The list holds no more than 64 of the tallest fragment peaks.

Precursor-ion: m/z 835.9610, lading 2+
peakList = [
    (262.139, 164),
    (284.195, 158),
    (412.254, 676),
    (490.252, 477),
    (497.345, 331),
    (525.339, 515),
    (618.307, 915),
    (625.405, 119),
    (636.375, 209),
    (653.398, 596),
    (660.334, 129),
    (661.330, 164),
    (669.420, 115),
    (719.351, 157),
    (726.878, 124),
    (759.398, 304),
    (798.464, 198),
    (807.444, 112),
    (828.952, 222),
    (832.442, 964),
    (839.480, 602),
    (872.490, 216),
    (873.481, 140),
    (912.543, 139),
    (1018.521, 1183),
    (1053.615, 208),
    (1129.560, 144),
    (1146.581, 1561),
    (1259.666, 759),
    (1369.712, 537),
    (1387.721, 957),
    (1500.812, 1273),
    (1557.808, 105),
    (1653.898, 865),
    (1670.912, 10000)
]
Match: GLLQLQWK(hib)QDLDK
Posterior probability: 0.90
Modifications: hydroxyisobutyrylation on K8
Calculated monoisotopic mass: 1669.9039 Da
Share of listed intensity explained: 89%
Bonds covered: 10 of 12
Neutral mass: 1669.907 Da
Stretches of unproven order: D10-L11, D12-K13
Fragment annotation: 262.14 [y2], 490.25 [y4], 618.31 [y5], 832.44 [y6], 1018.52 [y7], 1146.58 [y8], 1259.67 [y9], 1387.72 [y10], 1500.81 [y11], 807.44 [y12 2+], 284.20 [b3], 412.25 [b4], 525.34 [b5], 653.40 [b6], 839.48 [b7], 1053.62 [b8], 1129.56 [y8-NH3], 1369.71 [y10-H2O], 636.38 [b6-NH3], 497.35 [a5], 625.41 [a6], 1670.91 [parent]

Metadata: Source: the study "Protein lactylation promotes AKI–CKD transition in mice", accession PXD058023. The sample is from Mus musculus. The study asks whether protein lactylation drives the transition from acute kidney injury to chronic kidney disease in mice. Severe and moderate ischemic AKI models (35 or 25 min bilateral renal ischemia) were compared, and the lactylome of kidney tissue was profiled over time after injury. Kidney tissue ground in liquid nitrogen and lysed in 8 M urea with deacetylase inhibitors (NAM, TSA). Proteins reduced with DTT, alkylated with iodoacetamide and digested with trypsin. Lactyl-lysine peptides enriched, analysed by LC-MS/MS on a timsTOF Pro. Conditions of this sample: material: kidney. enzyme=trypsin. Measured on timsTOF Pro. Fragments with a clear isotope pattern were recalculated as singly charged ions.